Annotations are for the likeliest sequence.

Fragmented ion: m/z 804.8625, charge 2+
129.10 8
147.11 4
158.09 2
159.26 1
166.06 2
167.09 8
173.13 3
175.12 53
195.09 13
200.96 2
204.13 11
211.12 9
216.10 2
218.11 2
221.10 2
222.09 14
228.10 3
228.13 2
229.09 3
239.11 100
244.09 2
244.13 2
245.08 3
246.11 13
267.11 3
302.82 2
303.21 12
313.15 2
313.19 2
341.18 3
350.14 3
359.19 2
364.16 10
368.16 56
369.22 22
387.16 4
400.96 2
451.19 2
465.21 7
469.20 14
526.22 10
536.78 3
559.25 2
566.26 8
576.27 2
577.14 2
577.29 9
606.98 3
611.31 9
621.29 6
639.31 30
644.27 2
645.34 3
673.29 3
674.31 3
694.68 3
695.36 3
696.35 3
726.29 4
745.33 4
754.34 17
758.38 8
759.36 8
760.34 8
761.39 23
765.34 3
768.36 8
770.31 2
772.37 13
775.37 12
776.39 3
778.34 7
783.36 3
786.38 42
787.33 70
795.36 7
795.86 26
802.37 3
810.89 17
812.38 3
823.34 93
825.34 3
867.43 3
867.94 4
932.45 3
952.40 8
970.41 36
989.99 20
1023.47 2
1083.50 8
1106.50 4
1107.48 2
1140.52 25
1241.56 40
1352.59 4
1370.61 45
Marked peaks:
ion	m/z
y1-H2O	129.10
y1	147.11
y2	204.13
a2	211.12
b2-H2O	221.10
b2	239.11
int. HE	267.11
b3-H2O	350.14
y3	364.16
b3	368.16
b4-H2O	451.19
y4	465.21
b4	469.20
b5	526.22
y5	566.26
a6	611.31
y11 2+	621.29
b6	639.31
y6	726.29
y13-H2O 2+	745.33
y13 2+	754.34
a7	758.38
b7-H2O	768.36
b7	786.38
prec-H2O 2+	795.86
y7	823.34
y8-H2O	952.40
y8	970.41
y9	1083.50
y10	1140.52
y11	1241.56
y12-H2O	1352.59
y12	1370.61
ID: THETGLFPC[Carbamidomethyl]TTC[Carbamidomethyl]GK
How sure: 0.99
PTMs: carbamidomethylation on C9 and carbamidomethylation on C12; Elemental formula: C67H105N19O23S2; Calculated mass: 1607.7072 Da; Mass error: +2.0 ppm; Share of listed intensity explained: 60%; Bonds covered: 13 of 13; Protein: Zinc finger protein 646 (ZNF646, O15015); Residues whose order the peaks leave open: none

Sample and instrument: Sample organism: Homo sapiens. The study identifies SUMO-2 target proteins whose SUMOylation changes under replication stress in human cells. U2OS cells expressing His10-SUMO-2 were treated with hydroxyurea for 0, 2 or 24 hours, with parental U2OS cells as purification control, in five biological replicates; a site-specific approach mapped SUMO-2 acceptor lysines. Digestion protease: trypsin. The peptide ions were fragmented by HCD.